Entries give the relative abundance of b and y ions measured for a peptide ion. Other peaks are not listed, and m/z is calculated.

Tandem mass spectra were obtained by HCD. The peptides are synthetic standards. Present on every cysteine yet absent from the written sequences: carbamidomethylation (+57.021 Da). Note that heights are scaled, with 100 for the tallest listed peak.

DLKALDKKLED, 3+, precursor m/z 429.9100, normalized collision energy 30
134.045 42 y1
229.118 11 b2
263.087 5 y2
316.684 24 y5^2
357.213 5 b3
374.198 7 y6^2
376.171 2 y3
428.250 36 b4
430.740 7 y7^2
456.779 5 b8^2
466.258 37 y8^2
504.266 17 y4
513.321 6 b9^2
530.306 100 y9^2
541.334 11 b5
577.843 8 b10^2
586.848 15 y10^2
632.361 14 y5
656.361 10 b6
747.388 15 y6
784.456 2 b7
860.472 7 y7
931.509 10 y8

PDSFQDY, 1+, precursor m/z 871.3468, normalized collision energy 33
182.081 23 y1
213.087 58 b2
297.108 3 y2
300.119 100 b3
425.167 11 y3
447.187 30 b4
575.246 21 b5
690.273 27 b6

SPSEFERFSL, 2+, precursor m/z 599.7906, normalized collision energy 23
132.102 14 y1
185.092 51 b2
219.134 25 y2
272.124 13 b3
366.202 6 y3
399.711 3 y6^2
401.167 33 b4
490.727 19 b8^2
507.748 18 y8^2
522.303 18 y4
534.243 87 b9^2
548.235 13 b5
556.275 96 y9^2
651.346 40 y5
677.278 9 b6
798.414 100 y6
833.379 18 b7
927.457 42 y7
980.447 26 b8
1014.489 99 y8
1067.479 14 b9
1111.542 3 y9

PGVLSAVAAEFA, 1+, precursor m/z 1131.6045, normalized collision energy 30
155.081 15 b2
254.150 77 b3
367.234 74 b4
454.266 32 b5
525.303 100 b6
624.372 87 b7
695.409 58 b8
766.446 32 b9
895.488 37 b10
1042.557 15 b11

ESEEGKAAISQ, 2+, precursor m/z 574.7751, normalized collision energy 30
147.076 62 y1
217.082 29 b2
234.108 100 y2
346.124 4 b3
347.193 5 y3
418.230 2 y4
475.167 2 b4
489.267 1 y5
617.362 3 y6
660.284 2 b6
674.383 25 y7
731.321 3 b7
802.358 11 b8
803.426 16 y8
915.442 13 b9
932.468 11 y9
1002.474 6 b10
1019.500 3 y10